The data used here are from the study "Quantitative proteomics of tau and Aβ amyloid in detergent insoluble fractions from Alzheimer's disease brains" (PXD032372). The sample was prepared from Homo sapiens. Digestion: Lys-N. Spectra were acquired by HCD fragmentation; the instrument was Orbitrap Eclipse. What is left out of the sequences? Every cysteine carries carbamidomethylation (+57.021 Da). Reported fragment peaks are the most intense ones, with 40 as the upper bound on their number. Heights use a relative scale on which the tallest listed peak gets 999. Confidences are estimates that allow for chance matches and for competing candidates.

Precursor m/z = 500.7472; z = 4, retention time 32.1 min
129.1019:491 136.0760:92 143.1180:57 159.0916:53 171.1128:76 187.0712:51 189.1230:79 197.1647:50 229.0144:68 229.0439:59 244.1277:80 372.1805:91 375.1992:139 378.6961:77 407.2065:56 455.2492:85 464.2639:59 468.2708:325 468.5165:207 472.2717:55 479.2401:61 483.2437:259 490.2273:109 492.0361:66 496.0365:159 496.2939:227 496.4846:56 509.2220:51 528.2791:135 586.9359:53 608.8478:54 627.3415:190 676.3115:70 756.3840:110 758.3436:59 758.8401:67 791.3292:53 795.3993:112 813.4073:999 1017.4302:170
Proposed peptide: KIKDPDASKPEDWDERA
Posterior probability: 90%
Modifications: none; Chemical formula: C86H134N24O31; Precursor error: -2.5 ppm; Share of listed intensity explained: 35%; Cleavages seen: 7 of 16; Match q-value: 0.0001; From protein: Calreticulin (CALR, P27797); Position in protein: 207-223; Observed mass: 1998.960 Da
Identified fragments: 159.0916: immonium W, 375.1992: y3, 490.2273: y4, 496.4846: precursor-NH3++++, 509.2220: y8++, 586.9359: y15+++, 676.3115: y5, 758.3436: y13++, 758.8401: y13++ isotope, 791.3292: y6, 813.4073: b14++, 1017.4302: y8